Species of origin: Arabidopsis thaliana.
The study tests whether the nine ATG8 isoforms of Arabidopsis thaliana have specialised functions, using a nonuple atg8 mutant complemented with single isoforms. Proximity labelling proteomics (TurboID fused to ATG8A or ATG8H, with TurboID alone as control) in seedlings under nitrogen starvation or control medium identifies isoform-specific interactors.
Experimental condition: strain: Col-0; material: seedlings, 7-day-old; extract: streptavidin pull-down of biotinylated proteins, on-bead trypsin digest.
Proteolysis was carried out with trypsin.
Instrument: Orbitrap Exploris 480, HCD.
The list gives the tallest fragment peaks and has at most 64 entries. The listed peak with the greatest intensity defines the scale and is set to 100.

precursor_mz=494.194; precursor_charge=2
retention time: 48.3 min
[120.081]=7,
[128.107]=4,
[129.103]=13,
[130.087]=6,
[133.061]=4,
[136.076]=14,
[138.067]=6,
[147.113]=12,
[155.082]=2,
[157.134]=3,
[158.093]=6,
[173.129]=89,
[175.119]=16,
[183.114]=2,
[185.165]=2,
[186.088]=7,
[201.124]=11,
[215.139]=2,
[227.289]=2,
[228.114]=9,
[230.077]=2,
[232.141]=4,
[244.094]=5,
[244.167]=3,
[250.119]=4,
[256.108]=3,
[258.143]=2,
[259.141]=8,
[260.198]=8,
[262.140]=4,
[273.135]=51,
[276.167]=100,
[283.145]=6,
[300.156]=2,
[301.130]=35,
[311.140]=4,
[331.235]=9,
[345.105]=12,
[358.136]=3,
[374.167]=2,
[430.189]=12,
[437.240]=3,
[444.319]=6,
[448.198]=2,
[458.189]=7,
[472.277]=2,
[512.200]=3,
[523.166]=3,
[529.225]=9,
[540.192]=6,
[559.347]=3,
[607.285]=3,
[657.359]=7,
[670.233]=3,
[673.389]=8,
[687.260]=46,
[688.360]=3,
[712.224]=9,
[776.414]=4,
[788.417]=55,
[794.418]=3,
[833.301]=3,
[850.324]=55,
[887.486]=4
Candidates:
#1 HYFC[Methylthio]DTR [firm, 99%]
Molecular formula: C42H58N12O12S2
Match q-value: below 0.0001
Neutral mass: 986.373 Da
Order not shown by the fragments: C4-D5
Annotation:
276.167 → y_2
850.324 → y_6
273.135 → a_2
687.260 → y_5
301.130 → b_2
175.119 → y_1
136.076 → immonium Y
430.189 → b_3-H2O
712.224 → b_5
259.141 → y_2-NH3
120.081 → immonium F
283.145 → int. YF-CO
158.093 → y_1-NH3
540.192 → y_4
311.140 → int. YF
833.301 → y_6-NH3
523.166 → y_4-NH3
670.233 → y_5-NH3
448.198 → b_3
374.167 → y_3-NH3